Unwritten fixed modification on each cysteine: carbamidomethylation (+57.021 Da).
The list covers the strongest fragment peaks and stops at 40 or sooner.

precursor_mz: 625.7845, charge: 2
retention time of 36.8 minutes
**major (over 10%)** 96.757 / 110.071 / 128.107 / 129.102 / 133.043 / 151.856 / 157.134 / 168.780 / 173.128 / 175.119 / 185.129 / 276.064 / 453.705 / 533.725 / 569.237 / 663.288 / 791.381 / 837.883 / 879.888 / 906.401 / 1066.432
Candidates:
1. LACDKCNVDR, 99%
Formula: C48H83N17O18S2; Error: +0.1 ppm; Matched intensity: 72%; Bond coverage: 6 of 9; Neutral mass: 1249.554 Da; Residues whose order the peaks leave open: C6-D9
Fragment assignments: y8^2 = 533.725 | y1 = 175.119 | imm C(cam) = 133.043 | a2 = 157.134 | y5 = 663.288 | y9^2 = 569.237 | y7 = 906.401 | b2 = 185.129 | y6 = 791.381 | y7^2 = 453.705 | y8 = 1066.432 | int(CD) = 276.064

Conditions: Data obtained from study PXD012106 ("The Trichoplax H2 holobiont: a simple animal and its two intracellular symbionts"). In terms of species, the sample is from Trichoplax sp. H2. Experimental condition: material: whole animals. Peptides were produced with trypsin as the protease. Setup: Q Exactive, HCD.